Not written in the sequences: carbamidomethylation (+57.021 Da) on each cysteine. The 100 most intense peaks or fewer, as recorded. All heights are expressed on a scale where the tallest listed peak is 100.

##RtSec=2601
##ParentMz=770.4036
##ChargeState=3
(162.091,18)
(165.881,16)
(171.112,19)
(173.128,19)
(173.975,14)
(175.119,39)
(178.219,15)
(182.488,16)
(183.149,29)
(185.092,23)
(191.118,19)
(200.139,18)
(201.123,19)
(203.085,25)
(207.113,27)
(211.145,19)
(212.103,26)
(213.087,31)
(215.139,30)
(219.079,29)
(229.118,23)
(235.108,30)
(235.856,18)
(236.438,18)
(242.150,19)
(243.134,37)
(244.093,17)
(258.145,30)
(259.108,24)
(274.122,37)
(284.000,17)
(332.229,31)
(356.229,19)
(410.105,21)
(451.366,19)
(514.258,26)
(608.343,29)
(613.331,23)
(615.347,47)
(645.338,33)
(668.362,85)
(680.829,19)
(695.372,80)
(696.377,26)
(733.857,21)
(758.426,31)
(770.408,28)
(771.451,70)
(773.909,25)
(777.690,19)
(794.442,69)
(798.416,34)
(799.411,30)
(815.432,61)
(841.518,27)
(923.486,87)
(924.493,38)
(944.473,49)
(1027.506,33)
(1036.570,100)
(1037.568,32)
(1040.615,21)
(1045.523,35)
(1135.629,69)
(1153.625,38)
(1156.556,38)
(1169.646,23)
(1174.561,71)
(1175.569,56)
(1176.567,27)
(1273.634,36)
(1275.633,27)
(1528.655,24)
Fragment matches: -
Best candidate: unidentified
Measured neutral mass: 2308.189 Da

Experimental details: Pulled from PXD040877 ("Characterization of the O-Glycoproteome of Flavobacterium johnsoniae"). Biological source: Flavobacterium johnsoniae UW101. Experimental condition: strain: UW101; extract: SDS-PAGE gel bands, trypsin digest. The protein sample was treated with trypsin for digestion. For these measurements the instrument was Orbitrap Fusion Lumos.